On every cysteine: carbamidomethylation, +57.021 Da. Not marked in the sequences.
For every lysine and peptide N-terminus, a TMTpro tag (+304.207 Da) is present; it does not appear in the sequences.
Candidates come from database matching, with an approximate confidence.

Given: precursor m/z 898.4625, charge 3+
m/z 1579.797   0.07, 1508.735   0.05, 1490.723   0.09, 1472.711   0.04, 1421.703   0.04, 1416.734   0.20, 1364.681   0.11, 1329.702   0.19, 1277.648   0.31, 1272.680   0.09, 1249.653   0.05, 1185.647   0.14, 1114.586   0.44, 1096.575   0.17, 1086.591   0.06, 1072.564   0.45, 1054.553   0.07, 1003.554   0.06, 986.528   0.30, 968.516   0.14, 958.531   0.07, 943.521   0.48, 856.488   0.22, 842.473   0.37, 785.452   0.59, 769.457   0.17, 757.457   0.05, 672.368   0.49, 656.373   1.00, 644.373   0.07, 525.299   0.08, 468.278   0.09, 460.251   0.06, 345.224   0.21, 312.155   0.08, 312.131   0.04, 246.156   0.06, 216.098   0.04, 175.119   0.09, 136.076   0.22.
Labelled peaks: 175.119 y1; 246.156 y2; 345.224 y3; 460.251 y4; 656.373 y6; 769.457 y7; 856.488 y8; 943.521 y9; 1072.564 y10; 1185.647 y11; 1272.680 y12; 1329.702 y13; 1416.734 y14; 1579.797 y15; 468.278 b1; 525.299 b2; 672.368 b3; 785.452 b4; 842.473 b5; 986.528 b7; 1114.586 b8; 1277.648 b9; 1364.681 b10; 1421.703 b11; 1508.735 b12; 1054.553 y10-H2O; 968.516 b7-H2O; 1096.575 b8-H2O; 1490.723 b12-H2O; 644.373 a3; 757.457 a4; 958.531 a7; 1086.591 a8; 1249.653 a9; 216.098 internal SQ; 312.155 internal PVD; 136.076 Imm-Y
Match: YGFLGGSQYSGSLESSIPVDVAR
ID confidence: very high, 99%
Precursor error: -0.5 ppm
Intensity explained: 98%
Order not fixed by the main ion series: G6-S7, P18-V19

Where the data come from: In terms of species, the sample is from Rattus norvegicus. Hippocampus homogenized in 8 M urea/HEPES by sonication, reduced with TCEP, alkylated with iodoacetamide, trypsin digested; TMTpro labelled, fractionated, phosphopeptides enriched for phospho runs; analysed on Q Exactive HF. Sample conditions: material: hippocampus; time: aged (70 weeks old at start); tmt mix: ethanol gavage and water gavage rats; fraction: 6. The digest was prepared with trypsin. Spectra were acquired on Q Exactive HF.